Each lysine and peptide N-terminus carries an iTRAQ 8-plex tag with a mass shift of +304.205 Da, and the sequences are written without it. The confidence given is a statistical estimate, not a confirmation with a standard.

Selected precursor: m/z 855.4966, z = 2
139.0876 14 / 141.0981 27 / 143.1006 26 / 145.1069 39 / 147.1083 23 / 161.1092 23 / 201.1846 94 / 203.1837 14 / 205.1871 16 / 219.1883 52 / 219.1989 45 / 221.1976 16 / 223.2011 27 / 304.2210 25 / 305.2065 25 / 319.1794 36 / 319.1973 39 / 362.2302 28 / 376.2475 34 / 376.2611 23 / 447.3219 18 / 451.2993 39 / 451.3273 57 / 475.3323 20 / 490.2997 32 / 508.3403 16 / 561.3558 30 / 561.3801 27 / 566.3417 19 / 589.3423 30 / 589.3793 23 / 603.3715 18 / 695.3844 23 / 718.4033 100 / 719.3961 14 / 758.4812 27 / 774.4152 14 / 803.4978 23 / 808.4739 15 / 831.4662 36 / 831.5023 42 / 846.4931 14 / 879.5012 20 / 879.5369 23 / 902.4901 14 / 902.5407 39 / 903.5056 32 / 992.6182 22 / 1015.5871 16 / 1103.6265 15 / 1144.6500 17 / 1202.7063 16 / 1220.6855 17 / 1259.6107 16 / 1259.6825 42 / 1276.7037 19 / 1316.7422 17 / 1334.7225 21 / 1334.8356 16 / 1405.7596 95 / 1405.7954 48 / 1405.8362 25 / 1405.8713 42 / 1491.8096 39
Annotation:
451.3273 → y1 +K
566.3417 → y2 +D
695.3844 → y3 +E
808.4739 → y4 +L
879.5012 → y5 +A
992.6182 → y6 +L
1220.6855 → y8 +VE
1334.7225 → y9 +N
376.2475 → b1 +A
490.2997 → b2 +N
589.3793 → b3 +V
718.4033 → b4 +E
831.5023 → b5 +L
902.5407 → b6 +A
1015.5871 → b7 +L
1144.6500 → b8 +E
1259.6825 → b9 +D
1103.6265 → y7-H2O
1202.7063 → y8-H2O
1316.7422 → y9-H2O
561.3558 → a3
803.4978 → a5
846.4931 → precursor-H2O^2
719.3961 → b4+i
Best candidate: ANVELALEDK (confidence 0.99)
PTMs: only the fixed ones; Explained intensity: 36%; Bond coverage: 9 of 9; Protein: UTP--glucose-1-phosphate uridylyltransferase (TEU_03880, A0A097QSW9); Residues: 254-263; Precursor neutral mass: 1708.979 Da

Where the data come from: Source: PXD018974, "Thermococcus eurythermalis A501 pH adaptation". The sample was sourced from Thermococcus eurythermalis. Sample details: strain: A501; material: cells; medium: Thermococcales rich medium; time: mid-exponential phase; mixed conditions: pH 4, pH 7 (control), pH 9; genome: CP008887-CP008888. Digestion: trypsin. Measured on TripleTOF 5600.